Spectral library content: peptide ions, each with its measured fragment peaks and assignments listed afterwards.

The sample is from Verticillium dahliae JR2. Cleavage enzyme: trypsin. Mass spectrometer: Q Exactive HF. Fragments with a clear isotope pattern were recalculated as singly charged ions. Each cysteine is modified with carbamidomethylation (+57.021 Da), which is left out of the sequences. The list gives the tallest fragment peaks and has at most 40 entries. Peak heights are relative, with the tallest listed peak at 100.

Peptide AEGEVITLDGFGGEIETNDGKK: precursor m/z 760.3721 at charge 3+
#1 1147.556,100 <y11>
#2 1680.810,79 <y16>
#3 1351.650,75 <y13>
#4 244.166,70
#5 173.092,69 <a2>
#6 201.087,58 <b2>
#7 1793.889,58 <y17>
#8 286.139,51 <internal GEV>
#9 791.390,51 <y7>
#10 1579.760,51 <y15>
#11 662.349,41 <y6>
#12 239.114,36
#13 387.147,33 <b4>
#14 904.474,32 <y8>
#15 751.910,31
#16 1090.540,30 <y10>
#17 187.071,29 <internal EG>
#18 258.109,28 <b3>
#19 1466.684,27 <y14>
#20 187.144,25 <internal IT-28>
#21 716.411,25
#22 1892.958,25 <y18>
#23 343.234,24
#24 840.561,24
#25 733.840,23 <y14^2>
#26 175.119,22
#27 332.230,21 <y3>
#28 215.139,21 <internal IT>
#29 2630.256,19
#30 743.405,18
#31 1294.629,17 <y12>
#32 295.103,17
#33 1003.621,16
#34 483.182,16
#35 481.733,15
#36 877.108,15
#37 486.219,15 <b5>
#38 298.103,15
#39 1033.518,14 <y9>
#40 359.156,14 <a4>
Reliability: 99%

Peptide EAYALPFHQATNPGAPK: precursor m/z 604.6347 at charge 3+
#1 136.076,100 <imm(Y)>
#2 1264.644,80 <y12>
#3 244.166,57 <y2>
#4 1020.522,54 <y10>
#5 346.140,52 <b3-18>
#6 1618.817,25
#7 417.176,24 <b4-18>
#8 684.376,22
#9 173.092,22 <a2>
#10 469.277,21 <y5>
#11 755.403,21 <y8>
#12 883.466,20 <y9>
#13 129.103,19 <y1-18>
#14 1767.885,19
#15 1021.489,18
#16 1377.720,16 <y13>
#17 155.081,15 <internal PG>
#18 318.145,15
#19 235.107,14 <internal AY>
#20 167.093,13
#21 226.155,12 <y2-18>
#22 813.426,12
#23 382.186,12 <internal PFH>
#24 207.113,11 <internal AY-28>
#25 209.104,11
#26 175.120,11
#27 183.077,10 <b2-18>
#28 147.113,10 <y1>
#29 201.088,10 <b2>
#30 1177.575,10
#31 1167.591,10 <y11>
#32 337.161,9 <internal HQA>
#33 630.359,8
#34 389.182,8
#35 537.313,8
#36 1448.760,8 <y14>
#37 629.365,8
#38 266.124,8 <internal HQ>
#39 777.365,8
#40 866.438,8 <y9-17>
Reliability: 90%

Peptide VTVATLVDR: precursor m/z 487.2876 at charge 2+
#1 674.383,100 <y6>
#2 72.081,89 <imm(V)>
#3 173.129,85 <a2>
#4 773.452,78 <y7>
#5 201.123,65 <b2>
#6 603.346,60 <y5>
#7 183.113,38 <b2-18>
#8 175.119,36 <y1>
#9 282.181,34 <b3-18>
#10 128.107,26
#11 874.498,22 <y8>
#12 389.214,20 <y3>
#13 502.298,19 <y4>
#14 171.113,12 <internal VA>
#15 86.097,9 <imm(L/I)>
#16 143.118,9 <internal VA-28>
#17 656.369,8 <y6-18>
#18 272.160,7 <internal TVA>
#19 155.117,7
#20 136.075,7
#21 237.159,5
#22 273.120,5 <y2-17>
#23 223.625,5
#24 129.102,3
#25 74.061,3 <imm(T)>
#26 101.071,3
#27 70.066,3
#28 290.146,3 <y2>
#29 215.137,2 <internal TL>
#30 355.197,2
#31 173.092,2 <internal AT>
#32 120.081,2
#33 84.045,2
#34 300.190,2 <b3>
#35 183.095,2
#36 372.184,2 <y3-17>
#37 343.234,2
#38 187.144,2 <internal TL-28>
#39 757.450,2
#40 268.165,2
Reliability: 99%